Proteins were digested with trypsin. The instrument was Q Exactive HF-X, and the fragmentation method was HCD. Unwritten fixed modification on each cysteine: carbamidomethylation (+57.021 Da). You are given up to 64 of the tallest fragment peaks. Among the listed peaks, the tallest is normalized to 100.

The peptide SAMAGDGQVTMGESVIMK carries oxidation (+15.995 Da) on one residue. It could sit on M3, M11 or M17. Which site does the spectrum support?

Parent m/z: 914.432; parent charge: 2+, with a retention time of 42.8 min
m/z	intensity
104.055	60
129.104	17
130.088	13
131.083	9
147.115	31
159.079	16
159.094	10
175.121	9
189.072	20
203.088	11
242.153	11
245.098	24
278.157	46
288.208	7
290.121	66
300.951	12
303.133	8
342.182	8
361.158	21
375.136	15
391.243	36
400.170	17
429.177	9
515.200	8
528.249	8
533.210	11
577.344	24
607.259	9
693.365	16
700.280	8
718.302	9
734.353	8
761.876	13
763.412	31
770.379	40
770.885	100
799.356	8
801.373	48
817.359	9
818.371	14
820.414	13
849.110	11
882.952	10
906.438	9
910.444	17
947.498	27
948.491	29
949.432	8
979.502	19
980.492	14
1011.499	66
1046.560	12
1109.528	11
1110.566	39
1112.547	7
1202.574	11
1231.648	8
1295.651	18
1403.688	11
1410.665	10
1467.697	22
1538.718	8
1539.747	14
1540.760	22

The fragment evidence, y2 at 278.157, y3 at 391.243 and y7 at 763.412, agrees with M11 but not with M17. The evidence from b3 at 290.121, y9 at 1011.499 and y10 at 1110.566 fits M11 and not M3. The modification is assigned to M11: SAMAGDGQVTM[Oxidation]GESVIMK.

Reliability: 99%
Peaks accounted for: 147.115 = y1 | 278.157 = y2 | 391.243 = y3 | 577.344 = y5 | 763.412 = y7 | 910.444 = y8 | 1011.499 = y9 | 1110.566 = y10 | 1295.651 = y12 | 1467.697 = y14 | 734.353 = y14^2+ | 159.079 = b2 | 290.121 = b3 | 361.158 = b4 | 533.210 = b6 | 817.359 = b9 | 129.104 = y1-H2O | 130.088 = y1-NH3 | 947.498 = y9-CH4SO | 1231.648 = y12-CH4SO | 400.170 = b5-H2O | 515.200 = b6-H2O | 700.280 = b8-H2O | 799.356 = b9-H2O | 131.083 = a2 | 203.088 = int AM | 375.136 = int MAGD | 104.055 = immonium M